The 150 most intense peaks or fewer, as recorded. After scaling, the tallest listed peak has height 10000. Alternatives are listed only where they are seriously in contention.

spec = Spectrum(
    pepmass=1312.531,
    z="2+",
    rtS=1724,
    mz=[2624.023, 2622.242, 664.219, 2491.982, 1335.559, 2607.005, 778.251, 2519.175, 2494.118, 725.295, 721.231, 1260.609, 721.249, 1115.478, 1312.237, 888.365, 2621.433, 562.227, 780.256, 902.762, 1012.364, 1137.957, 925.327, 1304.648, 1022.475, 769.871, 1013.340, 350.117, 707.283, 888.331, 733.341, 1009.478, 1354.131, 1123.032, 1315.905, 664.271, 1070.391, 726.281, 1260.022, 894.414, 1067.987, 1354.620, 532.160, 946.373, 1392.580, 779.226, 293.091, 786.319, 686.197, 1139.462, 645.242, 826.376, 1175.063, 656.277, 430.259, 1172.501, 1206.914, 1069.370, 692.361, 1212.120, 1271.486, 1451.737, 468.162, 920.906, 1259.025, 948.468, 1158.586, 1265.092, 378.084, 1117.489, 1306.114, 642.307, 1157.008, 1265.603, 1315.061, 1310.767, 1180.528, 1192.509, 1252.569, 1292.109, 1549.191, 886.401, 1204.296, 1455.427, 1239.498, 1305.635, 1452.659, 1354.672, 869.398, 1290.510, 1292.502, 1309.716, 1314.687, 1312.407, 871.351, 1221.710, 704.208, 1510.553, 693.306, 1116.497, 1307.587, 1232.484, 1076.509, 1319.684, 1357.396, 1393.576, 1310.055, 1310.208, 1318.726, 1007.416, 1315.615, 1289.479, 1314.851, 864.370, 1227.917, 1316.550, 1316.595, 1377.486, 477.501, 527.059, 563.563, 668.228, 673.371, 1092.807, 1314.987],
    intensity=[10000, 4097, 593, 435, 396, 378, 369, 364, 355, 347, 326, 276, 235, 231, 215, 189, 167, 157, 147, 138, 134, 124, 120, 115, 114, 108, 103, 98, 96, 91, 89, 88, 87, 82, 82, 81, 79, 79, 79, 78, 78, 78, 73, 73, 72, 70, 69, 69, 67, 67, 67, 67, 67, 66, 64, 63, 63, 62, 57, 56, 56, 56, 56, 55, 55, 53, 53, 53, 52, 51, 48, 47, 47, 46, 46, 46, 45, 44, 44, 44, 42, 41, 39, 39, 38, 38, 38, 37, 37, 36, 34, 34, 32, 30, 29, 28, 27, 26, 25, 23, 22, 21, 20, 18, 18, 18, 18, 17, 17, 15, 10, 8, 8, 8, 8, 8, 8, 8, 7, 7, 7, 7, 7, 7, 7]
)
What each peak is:
| m/z | ion |
|---|---|
| 293.091 | y2 |
| 350.117 | y3 |
| 562.227 | b5 |
| 664.219 | y6 |
| 704.208 | y7-NH3 |
| 707.283 | b6-H2O |
| 721.231 | y7 |
| 725.295 | b6 |
| 778.251 | y8 |
| 888.365 | b7 |
| 925.327 | y9 |
| 1012.364 | y10 |
| 1069.370 | y11 |
| 1115.478 | b10 |
| 1137.957 | b22^2 |
| 1172.501 | b11 |
| 1289.479 | y13 |
| 1335.559 | b12 |
| 1392.580 | b13 |
| 1393.576 | b13 13C |
| 2491.982 | b24 |
| 2624.023 | precursor |
Top hit: SHYSSYYGGLGYGYGSFGGPGC[Carbamidomethyl]GC[Carbamidomethyl]N (99%)
Mods: carbamidomethylation on C22 and carbamidomethylation on C24
Formula: C115H150N30O38S2
Intensity explained: 57%
Bond coverage: 16 of 24
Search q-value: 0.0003
Peptide ends: one end was not made by the enzyme
Order not shown by the fragments: S1-S5, G8-L10, P20-C22

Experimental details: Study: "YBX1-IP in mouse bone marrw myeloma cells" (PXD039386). Source species: Mus musculus. Recorded for this sample: material: bone marrow myeloma cells; treatment: immunoprecipitation with anti-YBX1 antibody; extract: YBX1 immunoprecipitate, in-gel trypsin digest. Proteolysis: trypsin. Setup: Q Exactive HF, CID.